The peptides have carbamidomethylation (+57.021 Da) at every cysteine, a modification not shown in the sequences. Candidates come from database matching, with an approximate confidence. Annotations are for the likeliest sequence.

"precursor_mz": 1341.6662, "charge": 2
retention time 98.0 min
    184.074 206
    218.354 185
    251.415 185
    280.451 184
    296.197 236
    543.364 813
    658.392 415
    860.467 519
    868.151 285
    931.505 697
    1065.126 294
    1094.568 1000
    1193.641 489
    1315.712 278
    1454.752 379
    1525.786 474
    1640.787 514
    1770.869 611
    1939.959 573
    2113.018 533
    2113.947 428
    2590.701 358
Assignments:
mz,ion
543.364,y5
658.392,y6
860.467,y8
931.505,y9
1094.568,y10
1193.641,y11
1454.752,y13
1525.786,y14
1939.959,y18
296.197,b3-H2O
Putative peptide: LSLADAGDGLEDANFVYAMADAAILR
Match probability: 90%
Molecular formula: C117H184N30O40S
Precursor error: +6.4 ppm
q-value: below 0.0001
Precursor neutral mass: 2681.318 Da
Residues whose order the peaks leave open: L1-D8, G9-D12, N14-F15, M19-A20, A22-R26

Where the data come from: The runs appear to be proteomic (1 µg total) injections of what may be sand samples, possibly extracted with acetic acid. They fall into two groups (e1 and e2) with three runs each. Cleaved with trypsin. Fragmentation type: HCD.